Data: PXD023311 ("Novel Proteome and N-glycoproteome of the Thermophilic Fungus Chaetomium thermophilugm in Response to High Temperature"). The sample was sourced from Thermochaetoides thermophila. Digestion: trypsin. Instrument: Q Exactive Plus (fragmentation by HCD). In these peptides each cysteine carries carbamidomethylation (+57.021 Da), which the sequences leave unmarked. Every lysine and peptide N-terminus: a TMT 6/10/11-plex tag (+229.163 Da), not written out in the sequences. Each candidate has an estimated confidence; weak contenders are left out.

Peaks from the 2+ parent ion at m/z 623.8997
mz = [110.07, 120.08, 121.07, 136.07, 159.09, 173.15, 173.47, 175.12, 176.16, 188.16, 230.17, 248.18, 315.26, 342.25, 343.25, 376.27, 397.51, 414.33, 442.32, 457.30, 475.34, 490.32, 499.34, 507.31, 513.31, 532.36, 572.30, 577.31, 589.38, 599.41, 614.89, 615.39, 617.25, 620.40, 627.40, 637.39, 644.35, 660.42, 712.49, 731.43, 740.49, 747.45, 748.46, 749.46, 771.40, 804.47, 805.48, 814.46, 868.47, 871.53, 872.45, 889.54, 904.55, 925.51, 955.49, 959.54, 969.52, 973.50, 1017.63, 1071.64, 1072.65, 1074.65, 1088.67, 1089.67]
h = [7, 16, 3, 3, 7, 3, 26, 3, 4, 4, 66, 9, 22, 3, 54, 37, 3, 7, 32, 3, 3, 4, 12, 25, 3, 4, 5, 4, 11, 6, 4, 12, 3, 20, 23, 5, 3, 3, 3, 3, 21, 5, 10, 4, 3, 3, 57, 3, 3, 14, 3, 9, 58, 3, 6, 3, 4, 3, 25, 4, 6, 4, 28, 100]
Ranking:
#1 LVGQLMK [99%]
Monoisotopic mass: 1245.7885 Da
Error: -2.9 ppm
Backbone bonds with an ion: 6 of 6
From protein: Nudix hydrolase domain-containing protein (CTHT_0033940, G0S626)
Position in protein: 94-100
Neutral mass: 1245.785 Da
Labelled peaks:
230.17  whole tag
315.26  a1
343.25  b1
376.27  y1
414.33  a2
442.32  b2
499.34  b3
507.31  y2
599.41  a4
614.89  precursor-H2O 2+
615.39  precursor-NH3 2+
620.40  y3
627.40  b4
712.49  a5
731.43  y4-NH3
740.49  b5
805.48  y5
871.53  b6
904.55  y6